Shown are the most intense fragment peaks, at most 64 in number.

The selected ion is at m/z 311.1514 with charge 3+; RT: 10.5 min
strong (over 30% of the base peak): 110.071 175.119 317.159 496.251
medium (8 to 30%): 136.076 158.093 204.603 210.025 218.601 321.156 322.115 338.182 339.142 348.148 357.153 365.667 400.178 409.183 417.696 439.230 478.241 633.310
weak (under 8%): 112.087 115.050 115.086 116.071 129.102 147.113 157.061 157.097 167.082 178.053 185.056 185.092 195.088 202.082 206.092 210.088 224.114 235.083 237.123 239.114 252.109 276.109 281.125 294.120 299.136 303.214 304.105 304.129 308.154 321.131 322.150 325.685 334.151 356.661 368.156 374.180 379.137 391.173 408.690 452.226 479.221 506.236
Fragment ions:
  175.119 y1
  338.182 y2
  439.230 y3
  496.251 y4
  633.310 y5
  317.159 y5++
  374.180 y6++
  417.696 y7++
  185.092 b2
  299.136 b3
  218.601 b4++
  158.093 y1-NH3
  321.156 y2-NH3
  478.241 y4-H2O
  479.221 y4-NH3
  308.154 y5-H2O++
  365.667 y6-NH3++
  408.690 y7-H2O++
  409.183 y7-NH3++
  167.082 b2-H2O
  281.125 b3-H2O
  210.088 b4-NH3++
  157.097 a2
  195.088 HG internal
  202.082 SN internal
  224.114 NH-CO internal
  252.109 NH internal
  321.131 SNH-H2O internal
  339.142 SNH internal
  110.071 H immonium
  112.087 R-NH3 immonium
  136.076 Y immonium
Peptide matches:
1. PSNHGTYR | high
Calculated monoisotopic mass: 930.4308 Da | Explained intensity: 67% | Species: Homo sapiens | Measured neutral mass: 930.432 Da | Residues whose order the peaks leave open: none

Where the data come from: Derived from Homo sapiens. Sample conditions: clinical group: histologically normal; time: adult; material: prostate; extract: SDS-PAGE gel protein fractionation; method: gel fractionation, LTQ Orbitrap Elite; fraction: 04. The digest was prepared with trypsin. The experiment used HCD for fragmentation.